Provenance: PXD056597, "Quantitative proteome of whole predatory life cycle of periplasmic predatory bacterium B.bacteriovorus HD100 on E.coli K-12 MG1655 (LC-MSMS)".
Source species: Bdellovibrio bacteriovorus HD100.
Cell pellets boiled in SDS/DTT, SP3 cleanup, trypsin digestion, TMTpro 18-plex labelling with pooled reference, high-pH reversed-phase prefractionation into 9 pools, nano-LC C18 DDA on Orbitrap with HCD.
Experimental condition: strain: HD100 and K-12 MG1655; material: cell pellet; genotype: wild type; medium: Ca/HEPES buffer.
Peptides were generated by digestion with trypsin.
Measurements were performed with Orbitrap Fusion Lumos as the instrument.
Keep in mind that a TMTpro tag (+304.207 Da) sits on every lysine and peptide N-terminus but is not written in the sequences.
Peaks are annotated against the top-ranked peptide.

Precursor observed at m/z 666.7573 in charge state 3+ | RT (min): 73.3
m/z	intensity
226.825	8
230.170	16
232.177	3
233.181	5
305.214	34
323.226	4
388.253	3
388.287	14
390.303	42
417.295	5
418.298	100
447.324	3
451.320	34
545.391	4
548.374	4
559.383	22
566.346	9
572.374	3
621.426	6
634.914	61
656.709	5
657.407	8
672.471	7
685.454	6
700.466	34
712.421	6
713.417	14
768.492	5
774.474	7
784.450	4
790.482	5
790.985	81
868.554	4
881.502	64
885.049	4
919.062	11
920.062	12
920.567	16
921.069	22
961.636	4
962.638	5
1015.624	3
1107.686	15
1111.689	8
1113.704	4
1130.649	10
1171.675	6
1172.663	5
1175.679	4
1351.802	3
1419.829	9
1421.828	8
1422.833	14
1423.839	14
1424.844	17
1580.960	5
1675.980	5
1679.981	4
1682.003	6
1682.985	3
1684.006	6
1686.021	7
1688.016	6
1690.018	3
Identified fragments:
whole tag: 305.214
a1+: 390.303
b1+: 418.298
y1+: 451.320
b5++: 559.383
y2+: 566.346
b3+: 572.374
b7-NH3++: 634.914
y6++: 657.407
b4+: 685.454
int(PGLK): 700.466
y3+: 713.417
b9++: 774.474
y4+: 784.450
y9++: 790.985
int(PGLKPA): 868.554
y5+: 881.502
y9+: 1580.960
Proposed peptide: IPGLKPAFDK
Match confidence: 0.99
Mods: only the fixed ones
Molecular formula: C76[13C]21H159N15[15N]6O22
Calculated monoisotopic mass: 1997.2495 Da
Error: +0.3 ppm
Intensity explained: 61%
Taxon: Bdellovibrio bacteriovorus
Measured neutral mass: 1997.250 Da